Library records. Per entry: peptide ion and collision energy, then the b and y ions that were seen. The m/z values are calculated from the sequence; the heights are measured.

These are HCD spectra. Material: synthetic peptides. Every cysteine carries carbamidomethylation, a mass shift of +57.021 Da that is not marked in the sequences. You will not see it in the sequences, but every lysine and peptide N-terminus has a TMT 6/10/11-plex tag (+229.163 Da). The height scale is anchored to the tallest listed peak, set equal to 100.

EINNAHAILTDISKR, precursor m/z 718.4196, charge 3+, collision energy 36
175.119 ... 37 y(1), 310.208 ... 2 y(3)++, 359.213 ... 42 b(1), 366.750 ... 81 y(4)++, 454.743 ... 91 b(6)++, 472.297 ... 19 b(2), 474.787 ... 2 y(6)++, 490.262 ... 93 b(7)++
531.329 ... 5 y(7)++, 546.804 ... 33 b(8)++, 586.340 ... 21 b(3), 587.871 ... 7 y(8)++, 603.346 ... 12 b(9)++, 619.409 ... 9 y(3), 623.390 ... 12 y(9)++, 691.919 ... 12 y(10)++
700.383 ... 51 b(4), 711.383 ... 9 b(11)++, 727.438 ... 9 y(11)++, 732.493 ... 28 y(4), 771.420 ... 100 b(5), 784.460 ... 9 y(12)++, 841.481 ... 19 y(13)++, 847.520 ... 14 y(5)
898.023 ... 19 y(14)++, 908.479 ... 16 b(6), 948.568 ... 37 y(6), 979.516 ... 14 b(7), 990.070 ... 26 b(14)++, 1061.652 ... 49 y(7), 1092.600 ... 7 b(8), 1174.736 ... 37 y(8)
1205.684 ... 7 b(9), 1245.773 ... 33 y(9), 1382.832 ... 9 y(10), 1421.759 ... 12 b(11)

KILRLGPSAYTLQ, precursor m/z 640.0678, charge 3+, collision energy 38
147.076 ... 100 y(1), 260.160 ... 31 y(2), 294.218 ... 3 b(1)++, 350.760 ... 3 b(2)++, 361.208 ... 1 y(3), 407.302 ... 1 b(3)++, 485.352 ... 5 b(4)++, 541.894 ... 1 b(5)++
570.405 ... 3 b(6)++, 587.428 ... 5 b(1), 618.931 ... 2 b(7)++, 662.447 ... 21 b(8)++, 697.966 ... 71 b(9)++, 779.498 ... 68 b(10)++, 813.596 ... 2 b(3), 830.022 ... 59 b(11)++
886.564 ... 7 b(12)++

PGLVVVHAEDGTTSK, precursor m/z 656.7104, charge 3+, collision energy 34
376.276 ... 18 y(1), 384.244 ... 2 b(2), 463.308 ... 25 y(2), 466.300 ... 75 b(7)++, 497.328 ... 13 b(3), 501.819 ... 41 b(8)++, 564.355 ... 33 y(3), 566.340 ... 28 b(9)++
587.799 ... 35 y(9)++, 596.397 ... 41 b(4), 623.853 ... 36 b(10)++, 637.333 ... 4 y(10)++, 652.364 ... 14 b(11)++, 665.403 ... 15 y(4), 686.867 ... 2 y(11)++, 695.465 ... 79 b(5)
702.888 ... 6 b(12)++, 722.425 ... 51 y(5), 736.401 ... 2 y(12)++, 753.412 ... 2 b(13)++, 794.534 ... 100 b(6), 837.452 ... 35 y(6), 931.593 ... 5 b(7), 966.494 ... 40 y(7)
1037.531 ... 37 y(8), 1174.590 ... 10 y(9), 1273.659 ... 1 y(10)